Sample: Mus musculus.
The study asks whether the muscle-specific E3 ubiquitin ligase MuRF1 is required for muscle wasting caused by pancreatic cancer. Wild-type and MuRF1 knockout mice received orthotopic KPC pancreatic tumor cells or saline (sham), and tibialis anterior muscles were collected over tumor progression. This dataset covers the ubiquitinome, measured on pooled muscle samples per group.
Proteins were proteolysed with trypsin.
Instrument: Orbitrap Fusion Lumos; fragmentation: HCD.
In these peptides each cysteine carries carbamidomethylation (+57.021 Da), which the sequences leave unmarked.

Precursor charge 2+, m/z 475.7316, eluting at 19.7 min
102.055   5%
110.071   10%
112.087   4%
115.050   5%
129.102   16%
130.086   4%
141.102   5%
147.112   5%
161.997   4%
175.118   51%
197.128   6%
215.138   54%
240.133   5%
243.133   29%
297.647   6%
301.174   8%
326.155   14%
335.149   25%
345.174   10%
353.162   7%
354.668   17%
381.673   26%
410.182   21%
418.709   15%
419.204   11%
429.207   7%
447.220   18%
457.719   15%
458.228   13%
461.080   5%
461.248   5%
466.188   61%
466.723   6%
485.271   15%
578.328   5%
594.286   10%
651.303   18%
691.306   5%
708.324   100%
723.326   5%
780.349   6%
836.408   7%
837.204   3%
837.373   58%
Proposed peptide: NLEKMCR [secure, 99%]
Monoisotopic mass: 949.4474 Da; Bond coverage: 6 of 6; Peptide ends: one end was not made by the enzyme; Order not shown by the fragments: none
Peak annotations: [(175.118, "y1"), (335.149, "y2"), (466.188, "y3"), (594.286, "y4"), (297.647, "y4(2+)"), (723.326, "y5"), (836.408, "y6"), (418.709, "y6(2+)"), (485.271, "b4"), (353.162, "y5-18(2+)"), (466.723, "precursor-18(2+)"), (102.055, "Imm-E"), (112.087, "Imm-R-17")]